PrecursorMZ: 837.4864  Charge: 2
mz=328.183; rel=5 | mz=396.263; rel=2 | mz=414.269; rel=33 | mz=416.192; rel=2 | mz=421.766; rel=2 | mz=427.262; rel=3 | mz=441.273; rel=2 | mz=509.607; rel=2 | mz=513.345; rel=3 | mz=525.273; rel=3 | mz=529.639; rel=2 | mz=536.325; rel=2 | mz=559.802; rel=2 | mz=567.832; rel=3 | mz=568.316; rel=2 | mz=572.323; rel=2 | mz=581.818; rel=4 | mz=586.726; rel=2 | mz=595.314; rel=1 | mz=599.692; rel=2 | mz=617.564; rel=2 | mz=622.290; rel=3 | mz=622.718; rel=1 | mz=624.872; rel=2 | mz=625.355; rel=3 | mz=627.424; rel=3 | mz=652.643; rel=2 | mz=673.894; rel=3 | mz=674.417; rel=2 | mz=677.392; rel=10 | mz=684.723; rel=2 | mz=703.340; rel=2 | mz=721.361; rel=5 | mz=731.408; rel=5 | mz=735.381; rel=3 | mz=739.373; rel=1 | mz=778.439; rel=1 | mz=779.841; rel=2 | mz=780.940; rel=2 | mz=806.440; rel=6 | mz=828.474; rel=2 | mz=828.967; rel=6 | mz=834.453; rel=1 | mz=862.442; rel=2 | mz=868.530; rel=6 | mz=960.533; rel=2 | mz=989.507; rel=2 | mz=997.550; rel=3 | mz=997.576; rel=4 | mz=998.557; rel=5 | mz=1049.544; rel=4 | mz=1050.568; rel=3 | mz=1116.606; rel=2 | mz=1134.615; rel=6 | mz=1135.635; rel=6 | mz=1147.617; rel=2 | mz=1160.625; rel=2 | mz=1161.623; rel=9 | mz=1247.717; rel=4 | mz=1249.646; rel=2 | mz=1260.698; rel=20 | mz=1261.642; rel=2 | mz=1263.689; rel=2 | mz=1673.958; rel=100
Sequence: IVDVLHEQNIVPGIK
Match confidence: firm, 99%
Lower-ranked matches: none found
Mods: none; Calculated monoisotopic mass: 1672.9512 Da; Mass error: +4.2 ppm; Cleavages seen: 9 of 14
Assigned peaks: 414.269 is y4, 513.345 is y5, 868.530 is y8, 997.576 is y9, 1134.615 is y10, 1247.717 is y11, 673.894 is y12 2+, 731.408 is y13 2+, 780.940 is y14 2+, 328.183 is b3, 427.262 is b4, 677.392 is b6, 806.440 is b7, 1161.623 is b10, 1260.698 is b11, 396.263 is y4-H2O, 1116.606 is y10-H2O, 828.474 is parent-H2O 2+, 828.967 is parent-NH3 2+, 1673.958 is parent

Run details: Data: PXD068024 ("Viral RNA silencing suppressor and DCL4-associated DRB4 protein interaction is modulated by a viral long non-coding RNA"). The analysed material came from Nicotiana benthamiana. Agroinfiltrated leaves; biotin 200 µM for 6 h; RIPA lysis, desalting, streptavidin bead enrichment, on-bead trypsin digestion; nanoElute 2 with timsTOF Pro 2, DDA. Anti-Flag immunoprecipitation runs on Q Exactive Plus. Sample details: material: leaf; treatment: TurboID-EYFP-p14 (bait); extract: streptavidin enrichment of biotinylated proteins; dose: 200 µM biotin; time: 40 h post-infiltration plus 6 h biotin; method: timsTOF Pro 2, DDA. For digestion, trypsin was used.